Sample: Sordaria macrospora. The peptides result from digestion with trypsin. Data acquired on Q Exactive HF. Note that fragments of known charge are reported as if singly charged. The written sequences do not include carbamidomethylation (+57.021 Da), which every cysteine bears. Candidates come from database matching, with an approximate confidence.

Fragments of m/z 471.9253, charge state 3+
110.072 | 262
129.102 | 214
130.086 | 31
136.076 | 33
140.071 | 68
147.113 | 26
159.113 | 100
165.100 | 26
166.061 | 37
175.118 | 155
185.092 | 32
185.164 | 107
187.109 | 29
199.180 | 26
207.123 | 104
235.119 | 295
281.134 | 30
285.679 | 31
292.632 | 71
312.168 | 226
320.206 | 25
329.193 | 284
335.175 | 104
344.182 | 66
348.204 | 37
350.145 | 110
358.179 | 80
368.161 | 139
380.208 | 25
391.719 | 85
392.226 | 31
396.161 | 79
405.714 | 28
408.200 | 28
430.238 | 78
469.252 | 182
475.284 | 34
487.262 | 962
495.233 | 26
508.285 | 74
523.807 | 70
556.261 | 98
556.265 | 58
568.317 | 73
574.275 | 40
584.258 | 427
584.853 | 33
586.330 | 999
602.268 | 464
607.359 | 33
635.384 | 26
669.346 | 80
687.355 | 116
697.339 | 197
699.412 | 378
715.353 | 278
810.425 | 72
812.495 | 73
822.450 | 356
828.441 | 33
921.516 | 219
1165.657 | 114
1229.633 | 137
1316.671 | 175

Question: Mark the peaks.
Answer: 110.072: imm H, 165.100: y3^2, 175.118: y1, 207.123: internal HP-28, 235.119: internal HP, 292.632: b5-18^2, 312.168: y3-17, 329.193: y3, 348.204: internal PHI, 350.145: b3-18, 358.179: b6^2, 368.161: b3, 405.714: b7-18^2, 430.238: y4, 469.252: y5-18, 475.284: y9^2, 487.262: y5, 523.807: y10^2, 568.317: y6-18, 574.275: a5, 584.258: b5-18, 586.330: y6, 602.268: b5, 687.355: a6, 697.339: b6-18, 699.412: y7, 715.353: b6, 810.425: b7-18, 812.495: y8, 828.441: b7, 1165.657: y11-18

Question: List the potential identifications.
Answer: ETHPHIIVGTPGR (confidence 99%)

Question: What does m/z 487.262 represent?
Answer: The peak at m/z 487.262 is y5: the last 5 residues (GTPGR), charge 1+.

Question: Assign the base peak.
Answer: The peak at m/z 586.330 comes from y6, that is, the last 6 residues (VGTPGR), charge 1+.

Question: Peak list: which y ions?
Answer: y1, y3, y4, y5, y6, y7, y8, y9 and y10.